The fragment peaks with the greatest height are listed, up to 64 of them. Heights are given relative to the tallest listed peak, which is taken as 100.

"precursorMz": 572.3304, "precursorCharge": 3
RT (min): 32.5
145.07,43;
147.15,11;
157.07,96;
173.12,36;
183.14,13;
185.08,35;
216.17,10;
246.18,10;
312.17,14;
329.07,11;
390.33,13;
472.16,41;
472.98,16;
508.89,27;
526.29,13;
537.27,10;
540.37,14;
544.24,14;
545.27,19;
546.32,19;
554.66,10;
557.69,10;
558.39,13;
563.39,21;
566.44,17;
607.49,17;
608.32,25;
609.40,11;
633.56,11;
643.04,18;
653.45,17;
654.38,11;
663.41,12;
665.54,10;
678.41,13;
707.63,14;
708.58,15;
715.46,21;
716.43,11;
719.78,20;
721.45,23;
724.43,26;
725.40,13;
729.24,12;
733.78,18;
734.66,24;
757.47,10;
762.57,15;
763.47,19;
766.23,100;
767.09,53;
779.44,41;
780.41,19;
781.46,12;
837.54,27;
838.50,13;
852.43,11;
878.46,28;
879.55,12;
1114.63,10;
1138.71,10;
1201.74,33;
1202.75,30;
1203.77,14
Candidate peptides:
1. ALGGSKPLIVTDM[Oxidation]GIVK (confidence 99%)
Chemical formula: C76H135N19O23S
Calculated monoisotopic mass: 1713.9699 Da
Precursor error: -0.3 ppm
Cleavages seen: 10 of 16
Protein match: Alcohol dehydrogenase, iron-containing (DVU_2405, Q729E6)
Residues: 32-48
Organism: Nitratidesulfovibrio vulgaris
Measured neutral mass: 1713.969 Da
Stretches of unproven order: A1-L2, G3-S5, P7-L8, M13-I15
Ion assignments: y15^2+ = 766.23, a2 = 157.07, y7 = 779.44, b2 = 185.08, y11 = 1201.74, y11 isotope = 1202.75, y8 = 878.46, b9 = 837.54, b8 = 724.43, y5 = 563.39, y7 isotope = 780.41, y5-17 = 546.32, precursor-18^3+ = 566.44, y7^2+ = 390.33, b8 isotope = 725.40, y6 = 678.41, b9 isotope = 838.50, y8 isotope = 879.55, y1 = 147.15, y2 = 246.18, y12^2+ = 665.54

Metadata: Conditions of this sample: organism: Ruminiclostridium cellulolyticum + Desulfovibrio vulgaris + Methanospirillum hungatei + Methanosaeta concilii; strain: H10 + Hildenborough + JF-1 + GP6; material: cells (quad-culture cell pellet); medium: modified VM medium with 10 g/L cellulose. Peptides were produced with trypsin as the protease. Fragment spectra were generated by HCD and measured on LTQ Orbitrap Elite. Fragment m/z values are accurate only to about 0.5.